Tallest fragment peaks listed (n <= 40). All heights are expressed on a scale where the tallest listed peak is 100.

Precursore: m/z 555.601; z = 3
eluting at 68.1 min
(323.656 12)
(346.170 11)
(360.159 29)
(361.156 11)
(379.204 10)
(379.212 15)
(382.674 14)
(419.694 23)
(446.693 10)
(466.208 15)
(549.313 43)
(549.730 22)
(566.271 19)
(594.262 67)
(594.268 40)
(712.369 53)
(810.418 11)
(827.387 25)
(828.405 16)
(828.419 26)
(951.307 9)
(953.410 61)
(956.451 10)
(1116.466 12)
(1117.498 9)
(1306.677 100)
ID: (+57.02)-VHGDQPFDYIGFGR - very low / VH(+57.02)GDQPFDYIGFGR - very low
Measured neutral mass: 1663.781 Da
Marked peaks (best match):
(323.656 12) = ?
(346.170 11) = ?
(360.159 29) = ?
(361.156 11) = ?
(379.204 10) = ?
(379.212 15) = y3+
(382.674 14) = ?
(419.694 23) = b7++
(446.693 10) = ?
(466.208 15) = b4+
(549.313 43) = y5+
(549.730 22) = b9-H2O++
(566.271 19) = a5+
(594.262 67) = b5+
(594.268 40) = ?
(712.369 53) = y6+
(810.418 11) = ?
(827.387 25) = ?
(828.405 16) = ?
(828.419 26) = ?
(951.307 9) = ?
(953.410 61) = b8+
(956.451 10) = y8-H2O+
(1116.466 12) = b9+
(1117.498 9) = ?
(1306.677 100) = ?

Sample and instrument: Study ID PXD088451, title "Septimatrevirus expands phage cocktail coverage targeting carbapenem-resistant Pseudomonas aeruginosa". Cleaved with trypsin. Acquisition instrument: timsTOF HT.